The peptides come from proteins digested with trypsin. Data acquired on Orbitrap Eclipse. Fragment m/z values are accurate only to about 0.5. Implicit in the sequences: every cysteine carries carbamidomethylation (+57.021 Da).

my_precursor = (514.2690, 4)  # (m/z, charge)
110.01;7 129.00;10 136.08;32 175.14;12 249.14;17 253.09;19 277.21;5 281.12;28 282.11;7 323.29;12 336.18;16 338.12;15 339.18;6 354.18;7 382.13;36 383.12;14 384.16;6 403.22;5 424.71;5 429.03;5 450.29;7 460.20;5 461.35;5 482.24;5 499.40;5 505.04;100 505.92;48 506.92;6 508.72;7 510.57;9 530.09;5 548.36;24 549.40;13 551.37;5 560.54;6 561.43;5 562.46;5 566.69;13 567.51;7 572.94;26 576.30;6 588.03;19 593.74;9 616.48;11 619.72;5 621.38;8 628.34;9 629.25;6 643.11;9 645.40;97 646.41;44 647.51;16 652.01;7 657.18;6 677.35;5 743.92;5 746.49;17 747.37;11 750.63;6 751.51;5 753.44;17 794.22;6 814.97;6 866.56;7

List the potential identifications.
GALSPAAALASPPHHGAGTSAGR
Est. probability: 99%
Alternative assignments: none found

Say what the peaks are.
382.13 y12 3+, 572.94 y12 2+, 548.36 y6, 175.14 y1, 616.48 y13 2+, 129.00 b2, 643.11 y14-H2O 2+ or y21 3+, 110.01 imm(H), 652.01 y14 2+, 814.97 y18 2+, 743.92 y16 2+

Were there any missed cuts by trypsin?
Zero missed sites.

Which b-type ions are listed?
b2.

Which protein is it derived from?
Uncharacterized protein (TGRH88_056020, A0A7J6JZ91), residues 706 to 728.

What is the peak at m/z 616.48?
What appears at m/z 616.48 is y13 2+, namely the last 13 residues (SPPHHGAGTSAGR), charge 2+.